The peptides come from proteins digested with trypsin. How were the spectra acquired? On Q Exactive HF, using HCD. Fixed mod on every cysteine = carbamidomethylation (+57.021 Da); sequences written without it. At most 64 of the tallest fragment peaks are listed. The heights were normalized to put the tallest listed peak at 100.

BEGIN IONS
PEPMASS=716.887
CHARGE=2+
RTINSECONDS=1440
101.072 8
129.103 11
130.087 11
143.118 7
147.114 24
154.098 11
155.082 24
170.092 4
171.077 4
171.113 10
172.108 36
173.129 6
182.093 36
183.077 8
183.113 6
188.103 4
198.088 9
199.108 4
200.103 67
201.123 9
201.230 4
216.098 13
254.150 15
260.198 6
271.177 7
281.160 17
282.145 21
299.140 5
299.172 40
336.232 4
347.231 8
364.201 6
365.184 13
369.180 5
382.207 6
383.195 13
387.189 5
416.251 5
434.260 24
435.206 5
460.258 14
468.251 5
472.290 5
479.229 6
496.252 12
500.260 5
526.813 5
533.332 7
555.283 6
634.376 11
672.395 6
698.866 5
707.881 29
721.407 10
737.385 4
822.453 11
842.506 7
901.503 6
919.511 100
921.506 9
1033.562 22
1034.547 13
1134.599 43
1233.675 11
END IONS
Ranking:
#1 QAVTNPTSTVSSIK, confident, 99%
Mods: none; Molecular formula: C60H105N17O23; Backbone bonds with an ion: 12 of 13; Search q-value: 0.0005; Order taken from the database: Q1-A2
Identified fragments: 101.072 a1, 129.103 y1-H2O, 130.087 y1-NH3, 143.118 internal AV-CO, 147.114 y1, 171.113 internal AV, 172.108 a2, 173.129 internal VT-CO, 182.093 b2-H2O, 183.077 b2-NH3, 183.113 internal VT-H2O, 188.103 internal TN-CO, 198.088 internal TN-H2O, 199.108 internal PT, 200.103 b2, 201.123 internal VT, 216.098 internal TN, 260.198 y2, 271.177 a3, 281.160 b3-H2O, 282.145 b3-NH3, 299.172 b3, 347.231 y3, 382.207 b4-H2O, 383.195 b4-NH3, 387.189 internal PTST, 416.251 y4-H2O, 434.260 y4, 460.258 y9++, 496.252 b5-H2O, 533.332 y5, 634.376 y6, 707.881 precursor-H2O++, 721.407 y7, 822.453 y8, 901.503 y9-H2O, 919.511 y9, 1033.562 y10, 1134.599 y11, 1233.675 y12